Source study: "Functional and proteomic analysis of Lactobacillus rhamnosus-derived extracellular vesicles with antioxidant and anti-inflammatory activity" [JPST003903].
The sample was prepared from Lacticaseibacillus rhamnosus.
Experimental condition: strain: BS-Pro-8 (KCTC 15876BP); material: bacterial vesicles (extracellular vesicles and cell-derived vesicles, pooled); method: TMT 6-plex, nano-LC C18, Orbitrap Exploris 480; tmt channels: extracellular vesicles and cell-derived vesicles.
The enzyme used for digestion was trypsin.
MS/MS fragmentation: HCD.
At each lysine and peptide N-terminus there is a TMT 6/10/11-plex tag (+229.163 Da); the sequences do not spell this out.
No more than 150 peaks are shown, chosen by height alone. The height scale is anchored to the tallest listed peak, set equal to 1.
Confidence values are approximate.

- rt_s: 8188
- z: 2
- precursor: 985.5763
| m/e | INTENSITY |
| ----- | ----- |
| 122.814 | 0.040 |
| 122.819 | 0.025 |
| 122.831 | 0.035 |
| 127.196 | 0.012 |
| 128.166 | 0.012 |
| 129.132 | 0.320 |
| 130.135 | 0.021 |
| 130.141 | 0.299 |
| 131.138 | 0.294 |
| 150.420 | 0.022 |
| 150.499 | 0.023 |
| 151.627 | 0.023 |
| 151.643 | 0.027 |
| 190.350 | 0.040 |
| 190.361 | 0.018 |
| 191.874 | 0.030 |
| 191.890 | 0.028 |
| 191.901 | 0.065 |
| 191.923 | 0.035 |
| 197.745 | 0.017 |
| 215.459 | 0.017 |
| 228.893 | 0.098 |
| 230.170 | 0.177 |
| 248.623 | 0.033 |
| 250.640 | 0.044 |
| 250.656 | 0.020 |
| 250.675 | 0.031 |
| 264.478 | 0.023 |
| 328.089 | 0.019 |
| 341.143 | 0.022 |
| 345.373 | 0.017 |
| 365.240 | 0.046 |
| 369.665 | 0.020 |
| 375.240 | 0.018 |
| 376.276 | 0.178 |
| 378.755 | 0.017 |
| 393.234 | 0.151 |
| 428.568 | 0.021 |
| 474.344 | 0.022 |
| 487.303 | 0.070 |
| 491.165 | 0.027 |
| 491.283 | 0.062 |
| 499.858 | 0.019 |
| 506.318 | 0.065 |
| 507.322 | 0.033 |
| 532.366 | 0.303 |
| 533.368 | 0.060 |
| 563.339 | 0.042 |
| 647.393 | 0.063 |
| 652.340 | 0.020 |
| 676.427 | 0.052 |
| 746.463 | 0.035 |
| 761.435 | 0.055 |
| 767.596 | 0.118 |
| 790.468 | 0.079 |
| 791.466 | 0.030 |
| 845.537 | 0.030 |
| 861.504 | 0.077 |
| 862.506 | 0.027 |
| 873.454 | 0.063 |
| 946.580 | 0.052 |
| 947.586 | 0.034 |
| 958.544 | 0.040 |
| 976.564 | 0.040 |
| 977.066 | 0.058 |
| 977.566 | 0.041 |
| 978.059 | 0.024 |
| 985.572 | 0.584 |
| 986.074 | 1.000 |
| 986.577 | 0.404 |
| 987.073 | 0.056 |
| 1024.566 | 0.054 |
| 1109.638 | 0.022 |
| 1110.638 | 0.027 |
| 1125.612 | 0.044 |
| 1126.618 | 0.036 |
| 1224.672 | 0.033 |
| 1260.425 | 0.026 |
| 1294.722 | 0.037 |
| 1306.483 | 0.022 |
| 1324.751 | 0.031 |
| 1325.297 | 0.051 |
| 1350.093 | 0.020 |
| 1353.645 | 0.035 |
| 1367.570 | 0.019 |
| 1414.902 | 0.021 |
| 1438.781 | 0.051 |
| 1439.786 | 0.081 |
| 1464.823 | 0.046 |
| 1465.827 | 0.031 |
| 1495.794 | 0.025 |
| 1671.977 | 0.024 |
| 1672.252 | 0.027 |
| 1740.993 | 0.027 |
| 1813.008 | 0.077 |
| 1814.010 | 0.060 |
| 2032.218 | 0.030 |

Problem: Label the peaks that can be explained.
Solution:
376.276 y1 +K
532.366 y3 +GV
647.393 y4 +D
746.463 y5 +V
845.537 y6 +V
946.580 y7 +T
1109.638 y8 +Y
1294.722 y10 +NA
1464.823 y12 +GL
393.234 b1 +Y
506.318 b2 +L
563.339 b3 +G
676.427 b4 +L
790.468 b5 +N
861.504 b6 +A
1024.566 b7 +Y
1125.612 b8 +T
1438.781 b11 +VVD
1495.794 b12 +G
365.240 a1
976.564 precursor-H2O^2
977.066 precursor-NH3^2
985.572 precursor^2
230.170 whole tag
129.132 tag reporter
130.135 tag reporter
130.141 tag reporter
131.138 tag reporter
507.322 b2 13C
533.368 y3 13C
791.466 b5 13C
862.506 b6 13C
947.586 y7 13C
977.566 precursor-NH3^2 13C
978.059 precursor-NH3^2 13C2
986.074 precursor^2 13C
986.577 precursor^2 13C2
987.073 precursor^2 13C3
1110.638 y8 13C
1126.618 b8 13C
1439.786 b11 13C
1465.827 y12 13C

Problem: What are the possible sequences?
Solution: YLGLNAYTVVDGVK
Certainty: confident, 99%

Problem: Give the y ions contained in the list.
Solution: y1, y3, y4, y5, y6, y7, y8, y10 and y12.

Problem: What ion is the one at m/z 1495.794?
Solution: m/z 1495.794 is labelled b12, which refers to the first 12 residues (YLGLNAYTVVDG), charge 1+.